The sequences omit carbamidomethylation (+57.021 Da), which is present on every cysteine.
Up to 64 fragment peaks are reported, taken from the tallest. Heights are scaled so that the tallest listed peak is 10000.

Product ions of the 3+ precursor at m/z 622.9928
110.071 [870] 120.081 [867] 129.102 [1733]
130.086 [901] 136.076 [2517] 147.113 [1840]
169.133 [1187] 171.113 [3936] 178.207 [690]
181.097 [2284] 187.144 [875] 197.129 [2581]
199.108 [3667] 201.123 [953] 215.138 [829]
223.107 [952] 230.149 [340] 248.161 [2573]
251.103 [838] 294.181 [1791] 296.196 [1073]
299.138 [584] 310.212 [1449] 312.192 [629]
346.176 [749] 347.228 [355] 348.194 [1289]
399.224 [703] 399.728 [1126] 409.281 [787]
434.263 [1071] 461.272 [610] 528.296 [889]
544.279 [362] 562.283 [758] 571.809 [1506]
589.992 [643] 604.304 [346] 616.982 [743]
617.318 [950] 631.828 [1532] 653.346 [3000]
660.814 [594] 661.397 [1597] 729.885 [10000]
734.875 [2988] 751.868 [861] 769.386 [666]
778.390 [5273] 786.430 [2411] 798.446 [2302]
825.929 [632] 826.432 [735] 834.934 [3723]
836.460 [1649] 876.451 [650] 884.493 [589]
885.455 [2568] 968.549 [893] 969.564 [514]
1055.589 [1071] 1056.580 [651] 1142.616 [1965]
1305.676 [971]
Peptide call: PTLSYYSSGLHNISVTK
Est. probability: 99%
Also possible: n/a
Modifications: none; Theoretical neutral mass: 1865.9523 Da; Precursor error: +2.3 ppm; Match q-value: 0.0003; Neutral mass: 1865.957 Da; Termini: one end was not made by the enzyme; Residues whose order the peaks leave open: G9-L10, H11-N12
Peak labels:
H immonium 110.071
y1-H2O 129.102
y1-NH3 130.086
Y immonium 136.076
y1 147.113
a2 171.113
b2-H2O 181.097
TL-CO internal 187.144
TL-H2O internal 197.129
b2 199.108
LS internal 201.123
TL internal 215.138
SY-CO internal 223.107
y2-H2O 230.149
y2 248.161
SY internal 251.103
b3-H2O 294.181
b3 312.192
y3 347.228
b4 399.224
y7++ 399.728
y4 434.263
y10++ 528.296
b5-H2O 544.279
b5 562.283
y11++ 571.809
prec-H2O+++ 616.982
prec-NH3+++ 617.318
y12++ 653.346
b12++ 660.814
y13++ 734.875
b14-H2O++ 751.868
y14-H2O++ 769.386
y14++ 778.390
y7 798.446
y15-H2O++ 825.929
y15-H2O++ 13C 826.432
y15++ 834.934
y16-H2O++ 876.451
y16++ 885.455
y9 968.549
y9 13C 969.564
y10 1055.589
y10 13C 1056.580
y11 1142.616
y12 1305.676

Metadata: Experimental condition: run type: standard; material: synthetic tryptic peptide pool. Fragmentation: HCD; instrument: Orbitrap Fusion ETD. No biological sample was used; the peptides were synthesised.